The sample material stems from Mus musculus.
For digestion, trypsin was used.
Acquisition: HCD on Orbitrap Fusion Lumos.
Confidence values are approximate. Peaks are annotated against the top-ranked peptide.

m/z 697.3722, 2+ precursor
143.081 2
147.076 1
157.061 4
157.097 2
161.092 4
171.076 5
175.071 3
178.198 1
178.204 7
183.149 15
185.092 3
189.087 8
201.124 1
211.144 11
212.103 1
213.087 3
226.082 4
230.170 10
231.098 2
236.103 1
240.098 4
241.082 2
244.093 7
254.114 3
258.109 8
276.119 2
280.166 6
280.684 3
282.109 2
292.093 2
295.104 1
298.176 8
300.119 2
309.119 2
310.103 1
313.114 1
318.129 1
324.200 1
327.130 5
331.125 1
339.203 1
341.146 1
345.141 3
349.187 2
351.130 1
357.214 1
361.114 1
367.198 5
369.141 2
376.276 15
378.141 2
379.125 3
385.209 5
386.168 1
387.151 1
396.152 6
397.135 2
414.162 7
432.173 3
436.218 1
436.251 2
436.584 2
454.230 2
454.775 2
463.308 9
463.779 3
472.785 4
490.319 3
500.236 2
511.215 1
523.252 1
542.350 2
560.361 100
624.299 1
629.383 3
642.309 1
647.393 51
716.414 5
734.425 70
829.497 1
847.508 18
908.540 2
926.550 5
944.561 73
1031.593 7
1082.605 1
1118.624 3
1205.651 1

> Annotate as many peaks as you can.
376.276 y1 +K[TMT6plex], 463.308 y2 +S, 560.361 y3 +P, 647.393 y4 +S, 734.425 y5 +S, 847.508 y6 +L, 944.561 y7 +P, 472.785 y7 2+, 1031.593 y8 +S, 1118.624 y9 +S, 1205.651 y10 +S, 189.087 b2 +TS, 276.119 b3 +S, 542.350 y3-H2O, 629.383 y4-H2O, 716.414 y5-H2O, 829.497 y6-H2O, 926.550 y7-H2O, 463.779 y7-H2O 2+, 171.076 b2-H2O, 258.109 b3-H2O, 345.141 b4-H2O, 432.173 b5-H2O, 642.309 b7-H2O, 161.092 a2, 147.076 int SS-CO, 157.061 int SS-H2O, 157.097 int SP-CO, 175.071 int SS, 183.149 int PL-CO, 185.092 int SP, 201.124 int LS, 211.144 int PL, 280.166 int SPL-H2O, 298.176 int SPL, 385.209 int SSPL, 230.170 tag ion

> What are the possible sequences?
TSSSSPLSSPSK[TMT6plex], probability 99%

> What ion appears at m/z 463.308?
It is y2 at m/z 463.308: the last 2 residues (SK), charge 1+.

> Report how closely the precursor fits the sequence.
The calculated m/z equals 697.3722; accordingly, the error equals -0.1 ppm.

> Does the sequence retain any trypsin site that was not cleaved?
It has none.